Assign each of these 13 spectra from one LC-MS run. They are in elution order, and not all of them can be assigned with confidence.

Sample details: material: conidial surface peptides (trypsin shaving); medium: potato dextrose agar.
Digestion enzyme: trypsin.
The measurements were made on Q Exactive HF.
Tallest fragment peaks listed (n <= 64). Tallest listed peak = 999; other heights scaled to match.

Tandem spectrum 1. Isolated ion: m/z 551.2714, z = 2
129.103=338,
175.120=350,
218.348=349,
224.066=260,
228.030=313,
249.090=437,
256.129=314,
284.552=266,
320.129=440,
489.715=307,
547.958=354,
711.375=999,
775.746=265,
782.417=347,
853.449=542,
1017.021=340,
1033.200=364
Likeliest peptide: M[Oxidation]TAPQSTPPR (uncertain, 55%)
Annotation: 175.120 [y1] | 249.090 [b2] | 256.129 [b3-CH4SO] | 320.129 [b3] | 782.417 [y7] | 853.449 [y8]

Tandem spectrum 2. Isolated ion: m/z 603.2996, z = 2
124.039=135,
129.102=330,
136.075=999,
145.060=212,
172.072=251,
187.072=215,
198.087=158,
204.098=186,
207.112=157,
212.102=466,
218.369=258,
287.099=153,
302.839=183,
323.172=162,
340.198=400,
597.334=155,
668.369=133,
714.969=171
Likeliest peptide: GSPNKLAYNGNA (favoured, 80%)
Annotation: 136.075 [Y immonium] | 145.060 [b2] | 172.072 [int(NG)] | 187.072 [y2-NH3] | 204.098 [y2] | 212.102 [int(PN)] | 340.198 [int(PNK)] | 597.334 [b6] | 668.369 [b7]

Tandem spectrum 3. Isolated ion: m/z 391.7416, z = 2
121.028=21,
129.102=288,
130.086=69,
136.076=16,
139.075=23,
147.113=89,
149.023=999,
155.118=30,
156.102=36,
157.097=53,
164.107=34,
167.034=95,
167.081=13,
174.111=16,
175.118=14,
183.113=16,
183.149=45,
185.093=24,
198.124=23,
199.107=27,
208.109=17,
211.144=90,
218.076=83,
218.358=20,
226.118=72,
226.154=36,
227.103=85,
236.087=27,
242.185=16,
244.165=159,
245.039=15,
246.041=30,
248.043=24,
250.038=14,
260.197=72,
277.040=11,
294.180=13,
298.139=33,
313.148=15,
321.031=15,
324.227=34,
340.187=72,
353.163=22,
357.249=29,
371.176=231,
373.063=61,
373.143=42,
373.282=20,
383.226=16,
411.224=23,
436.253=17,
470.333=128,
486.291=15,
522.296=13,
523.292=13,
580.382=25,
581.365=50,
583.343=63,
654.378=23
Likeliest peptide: QPSIPIK (favoured, 75%)
Annotation: 129.102 [y1-H2O] | 130.086 [y1-NH3] | 147.113 [y1] | 198.124 [a2] | 208.109 [b2-H2O] | 226.118 [b2] | 242.185 [y2-H2O] | 260.197 [y2] | 313.148 [b3] | 357.249 [y3] | 383.226 [precursor-NH3(2+)] | 470.333 [y4] | 523.292 [b5]

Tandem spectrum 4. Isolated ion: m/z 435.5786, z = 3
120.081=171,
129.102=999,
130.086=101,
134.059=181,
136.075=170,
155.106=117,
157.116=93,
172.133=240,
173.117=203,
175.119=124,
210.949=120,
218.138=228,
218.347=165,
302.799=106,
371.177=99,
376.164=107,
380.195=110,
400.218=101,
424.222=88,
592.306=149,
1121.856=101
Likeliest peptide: unassigned

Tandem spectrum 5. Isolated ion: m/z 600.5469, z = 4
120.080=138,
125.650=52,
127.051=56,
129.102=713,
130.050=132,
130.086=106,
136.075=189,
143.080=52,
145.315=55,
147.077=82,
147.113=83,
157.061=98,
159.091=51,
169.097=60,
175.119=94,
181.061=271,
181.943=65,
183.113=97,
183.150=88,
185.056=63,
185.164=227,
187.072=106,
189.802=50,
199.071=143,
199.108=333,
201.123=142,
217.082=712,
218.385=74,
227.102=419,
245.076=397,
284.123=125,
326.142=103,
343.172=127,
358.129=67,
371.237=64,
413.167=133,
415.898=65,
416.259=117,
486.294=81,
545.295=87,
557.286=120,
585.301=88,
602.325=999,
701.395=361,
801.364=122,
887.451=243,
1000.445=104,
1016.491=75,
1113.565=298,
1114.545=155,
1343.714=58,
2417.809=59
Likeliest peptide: no peptide assigned

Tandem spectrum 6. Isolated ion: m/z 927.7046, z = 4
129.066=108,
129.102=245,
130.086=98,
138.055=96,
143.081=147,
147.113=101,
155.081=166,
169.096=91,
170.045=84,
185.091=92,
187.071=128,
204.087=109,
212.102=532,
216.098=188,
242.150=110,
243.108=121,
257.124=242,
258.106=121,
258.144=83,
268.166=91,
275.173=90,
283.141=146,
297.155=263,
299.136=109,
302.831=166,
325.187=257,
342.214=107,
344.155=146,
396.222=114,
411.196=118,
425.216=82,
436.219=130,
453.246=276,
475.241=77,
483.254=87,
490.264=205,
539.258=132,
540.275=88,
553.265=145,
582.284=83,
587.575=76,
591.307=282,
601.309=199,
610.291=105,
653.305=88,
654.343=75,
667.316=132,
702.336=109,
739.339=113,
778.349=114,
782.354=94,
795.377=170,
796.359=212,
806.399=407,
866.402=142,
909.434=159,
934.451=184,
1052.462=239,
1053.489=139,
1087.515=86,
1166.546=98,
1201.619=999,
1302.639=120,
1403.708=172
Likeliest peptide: AANPAQNQAEGLAGEPNLQSQSQTTPGLQSQTSQQK (probable, 90%)
Modified residues: none
Chemical formula: C151H247N49O60
Share of listed intensity explained: 78%
Annotation: 129.066 [int(AG)] | 129.102 [y1-H2O] | 130.086 [y1-NH3] | 143.081 [b2] | 147.113 [y1] | 155.081 [int(PG)] | 169.096 [int(PA)] | 187.071 [int(EG)] | 212.102 [int(NP)] | 216.098 [int(QS)] | 242.150 [int(LQ)] | 243.108 [int(QN)] | 257.124 [b3] | 258.106 [int(AEG)] | 258.144 [y2-NH3] | 268.166 [int(PGL)] | 275.173 [y2] | 283.141 [int(ANP)] | 297.155 [int(PAQ)] | 325.187 [int(PNL)] | 344.155 [int(QSQ)] | 396.222 [int(PGLQ)] | 411.196 [int(NPAQ)] | 425.216 [b5] | 453.246 [int(PNLQ)] | 483.254 [int(PGLQS)] | 490.264 [y4] | 539.258 [int(PAQNQ)] | 540.275 [int(PNLQS)] | 553.265 [b6] | 591.307 [y5] | 601.309 [y11(2+)] | 610.291 [int(PAQNQA)] | 667.316 [b7] | 702.336 [y6-NH3] | 778.349 [b8-NH3] | 795.377 [b8] | 806.399 [y7] | 866.402 [b9] | 934.451 [y8] | 1052.462 [b11] | 1201.619 [y11] | 1403.708 [y13]

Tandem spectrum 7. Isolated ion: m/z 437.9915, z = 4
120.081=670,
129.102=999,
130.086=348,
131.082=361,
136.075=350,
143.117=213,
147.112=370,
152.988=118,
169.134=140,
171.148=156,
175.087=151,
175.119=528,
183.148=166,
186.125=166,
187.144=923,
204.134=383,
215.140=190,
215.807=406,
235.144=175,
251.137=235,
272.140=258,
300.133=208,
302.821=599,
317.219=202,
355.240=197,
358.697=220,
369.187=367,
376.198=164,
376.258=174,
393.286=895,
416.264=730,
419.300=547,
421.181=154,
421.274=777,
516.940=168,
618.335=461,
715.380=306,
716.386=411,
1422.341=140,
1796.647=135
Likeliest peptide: not identified

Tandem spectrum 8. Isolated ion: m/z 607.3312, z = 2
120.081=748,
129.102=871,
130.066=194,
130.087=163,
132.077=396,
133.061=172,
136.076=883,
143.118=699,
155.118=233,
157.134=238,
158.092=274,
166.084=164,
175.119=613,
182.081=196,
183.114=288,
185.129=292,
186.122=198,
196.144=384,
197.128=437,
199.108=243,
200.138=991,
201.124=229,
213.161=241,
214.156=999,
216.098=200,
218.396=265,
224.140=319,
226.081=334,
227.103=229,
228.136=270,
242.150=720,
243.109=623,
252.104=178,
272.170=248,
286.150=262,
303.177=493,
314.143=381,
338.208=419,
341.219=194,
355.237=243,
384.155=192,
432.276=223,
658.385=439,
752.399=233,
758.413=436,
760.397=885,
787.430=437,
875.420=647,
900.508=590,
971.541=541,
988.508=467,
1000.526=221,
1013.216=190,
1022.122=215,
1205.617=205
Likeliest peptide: NQAIEIIEQR (secure, 99%)
Modified residues: none
Chemical formula: C51H88N16O18
Share of listed intensity explained: 23%
Annotation: 158.092 [y1-NH3] | 175.119 [y1] | 226.081 [b2-NH3] | 243.109 [b2] | 286.150 [a3] | 303.177 [y2] | 314.143 [b3] | 658.385 [y5] | 787.430 [y6] | 900.508 [y7] | 971.541 [y8]

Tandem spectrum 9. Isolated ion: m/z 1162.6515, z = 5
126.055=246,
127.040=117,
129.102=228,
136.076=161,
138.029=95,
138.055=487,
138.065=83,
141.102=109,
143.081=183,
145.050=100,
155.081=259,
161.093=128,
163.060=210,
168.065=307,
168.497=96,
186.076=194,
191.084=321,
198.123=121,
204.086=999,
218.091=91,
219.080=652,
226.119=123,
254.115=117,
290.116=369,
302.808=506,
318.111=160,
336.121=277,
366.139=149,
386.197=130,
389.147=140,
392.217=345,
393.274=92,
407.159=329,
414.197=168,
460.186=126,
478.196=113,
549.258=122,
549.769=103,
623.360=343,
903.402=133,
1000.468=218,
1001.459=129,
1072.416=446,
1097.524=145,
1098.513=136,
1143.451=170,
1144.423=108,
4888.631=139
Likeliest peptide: unknown

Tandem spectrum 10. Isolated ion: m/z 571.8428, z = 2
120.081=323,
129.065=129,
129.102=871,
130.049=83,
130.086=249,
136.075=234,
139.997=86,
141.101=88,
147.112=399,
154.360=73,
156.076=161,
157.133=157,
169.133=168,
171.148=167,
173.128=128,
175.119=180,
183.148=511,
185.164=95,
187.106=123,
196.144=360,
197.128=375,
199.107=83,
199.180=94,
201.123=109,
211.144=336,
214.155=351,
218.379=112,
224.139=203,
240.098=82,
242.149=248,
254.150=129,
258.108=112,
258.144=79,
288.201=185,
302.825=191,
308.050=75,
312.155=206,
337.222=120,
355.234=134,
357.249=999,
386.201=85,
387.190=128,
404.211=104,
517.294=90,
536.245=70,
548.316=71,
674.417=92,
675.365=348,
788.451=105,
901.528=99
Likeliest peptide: QLLIGTIQEK (probable, 95%)
Modified residues: none
Chemical formula: C51H91N13O16
Share of listed intensity explained: 36%
Annotation: 129.102 [y1-H2O] | 130.086 [y1-NH3] | 147.112 [y1] | 214.155 [a2] | 224.139 [b2-H2O] | 242.149 [b2] | 258.144 [y2-H2O] | 337.222 [b3-H2O] | 355.234 [b3] | 386.201 [y3-H2O] | 387.190 [y3-NH3] | 404.211 [y3] | 517.294 [y4] | 675.365 [y6] | 788.451 [y7] | 901.528 [y8]

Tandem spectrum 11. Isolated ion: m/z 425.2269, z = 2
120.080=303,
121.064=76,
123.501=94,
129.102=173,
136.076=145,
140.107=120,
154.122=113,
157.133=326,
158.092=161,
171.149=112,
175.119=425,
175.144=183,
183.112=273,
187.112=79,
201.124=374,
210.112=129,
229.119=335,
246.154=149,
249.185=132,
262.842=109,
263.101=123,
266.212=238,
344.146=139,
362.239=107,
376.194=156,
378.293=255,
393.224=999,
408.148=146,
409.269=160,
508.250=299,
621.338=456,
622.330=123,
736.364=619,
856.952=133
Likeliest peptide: LDLDFAR (secure, 98%)
Modified residues: none
Chemical formula: C38H60N10O12
Share of listed intensity explained: 58%
Annotation: 120.080 [F immonium] | 158.092 [y1-NH3] | 175.119 [y1] | 201.124 [a2] | 229.119 [b2] | 246.154 [y2] | 263.101 [int(DF)] | 344.146 [int(DLD)] | 376.194 [y3-NH3] | 393.224 [y3] | 508.250 [y4] | 621.338 [y5] | 736.364 [y6]

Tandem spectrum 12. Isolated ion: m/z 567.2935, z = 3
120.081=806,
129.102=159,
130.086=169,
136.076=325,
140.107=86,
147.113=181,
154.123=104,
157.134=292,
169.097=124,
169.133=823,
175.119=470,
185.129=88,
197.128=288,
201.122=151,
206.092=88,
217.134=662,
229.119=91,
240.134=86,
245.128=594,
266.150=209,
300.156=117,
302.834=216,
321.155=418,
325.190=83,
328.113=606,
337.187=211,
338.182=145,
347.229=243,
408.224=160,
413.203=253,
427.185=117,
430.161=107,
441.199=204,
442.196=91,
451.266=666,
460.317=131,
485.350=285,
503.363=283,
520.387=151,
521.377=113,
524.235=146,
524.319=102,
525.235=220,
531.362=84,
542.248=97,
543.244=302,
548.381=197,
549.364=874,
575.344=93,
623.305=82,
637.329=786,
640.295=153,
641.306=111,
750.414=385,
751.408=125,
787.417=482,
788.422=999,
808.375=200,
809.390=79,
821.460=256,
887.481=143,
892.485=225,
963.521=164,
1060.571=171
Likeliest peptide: IGDEGAPPAAALADIYR (secure, 99%)
Modified residues: none
Chemical formula: C75H118N20O25
Share of listed intensity explained: 34%
Annotation: 136.076 [Y immonium] | 175.119 [y1] | 240.134 [int(PAA)] | 266.150 [int(APP)] | 300.156 [int(LAD)] | 321.155 [y2-NH3] | 337.187 [int(APPA)] | 338.182 [y2] | 408.224 [int(PPAAA)] | 451.266 [y3] | 525.235 [b6-H2O] | 543.244 [b6] | 637.329 [y5] | 640.295 [b7] | 750.414 [y6] | 808.375 [b9] | 821.460 [y7] | 892.485 [y8] | 963.521 [y9] | 1060.571 [y10]

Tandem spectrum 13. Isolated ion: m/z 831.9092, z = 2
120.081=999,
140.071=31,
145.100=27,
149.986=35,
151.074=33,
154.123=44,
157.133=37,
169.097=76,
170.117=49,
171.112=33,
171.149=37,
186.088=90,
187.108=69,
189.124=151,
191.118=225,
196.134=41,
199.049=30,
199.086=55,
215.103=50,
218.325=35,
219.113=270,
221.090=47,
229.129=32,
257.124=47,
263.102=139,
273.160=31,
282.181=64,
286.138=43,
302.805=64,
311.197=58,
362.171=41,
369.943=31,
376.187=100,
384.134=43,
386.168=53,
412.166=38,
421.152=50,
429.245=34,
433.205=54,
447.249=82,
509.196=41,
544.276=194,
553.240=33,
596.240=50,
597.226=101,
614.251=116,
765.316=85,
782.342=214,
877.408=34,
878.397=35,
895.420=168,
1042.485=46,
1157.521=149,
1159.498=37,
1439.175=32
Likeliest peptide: unknown